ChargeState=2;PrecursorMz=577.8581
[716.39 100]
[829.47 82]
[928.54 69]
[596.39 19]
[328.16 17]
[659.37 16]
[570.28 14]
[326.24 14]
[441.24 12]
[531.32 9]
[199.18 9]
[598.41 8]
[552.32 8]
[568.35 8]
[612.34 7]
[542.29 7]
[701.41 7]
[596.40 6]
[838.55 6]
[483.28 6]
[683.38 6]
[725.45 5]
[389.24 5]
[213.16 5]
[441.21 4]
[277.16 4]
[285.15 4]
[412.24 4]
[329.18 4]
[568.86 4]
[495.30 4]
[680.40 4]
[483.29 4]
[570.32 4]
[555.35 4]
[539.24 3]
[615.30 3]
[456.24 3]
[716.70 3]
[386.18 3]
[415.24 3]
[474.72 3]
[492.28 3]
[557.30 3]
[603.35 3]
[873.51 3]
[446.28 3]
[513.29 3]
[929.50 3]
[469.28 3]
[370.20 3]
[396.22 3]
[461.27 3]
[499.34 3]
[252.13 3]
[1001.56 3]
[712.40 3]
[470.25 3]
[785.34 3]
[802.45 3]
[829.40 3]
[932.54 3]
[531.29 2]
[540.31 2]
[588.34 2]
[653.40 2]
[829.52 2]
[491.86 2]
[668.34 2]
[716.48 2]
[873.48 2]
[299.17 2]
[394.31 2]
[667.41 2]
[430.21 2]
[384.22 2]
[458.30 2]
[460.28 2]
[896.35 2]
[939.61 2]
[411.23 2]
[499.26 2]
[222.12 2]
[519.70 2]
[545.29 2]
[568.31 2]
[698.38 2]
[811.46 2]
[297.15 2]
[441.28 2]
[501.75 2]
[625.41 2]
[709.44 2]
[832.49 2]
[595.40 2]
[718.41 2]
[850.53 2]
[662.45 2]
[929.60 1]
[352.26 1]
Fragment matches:
389.24 y3
460.28 y4
531.32 y5
659.37 y7
716.39 y8
829.47 y9
415.24 y9++
928.54 y10
326.24 b3
513.29 y5-H2O
698.38 y8-H2O
811.46 y9-H2O
199.18 a2
568.86 parent-H2O++
213.16 internal-IV
Proposed peptide: LIVLGGAAAIEK, 99%
PTMs: none | Formula: C53H95N13O15 | Calculated mass: 1153.7071 Da | Explained intensity: 50% | Cleavages seen: 7 of 11 | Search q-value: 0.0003 | From protein: Catalase-peroxidase (katG, O31066) | Organism: Caulobacter vibrioides | Observed mass: 1153.702 Da

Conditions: Species sampled: Caulobacter vibrioides NA1000. Enzyme used for proteolysis: trypsin. Spectra were acquired on timsTOF Pro.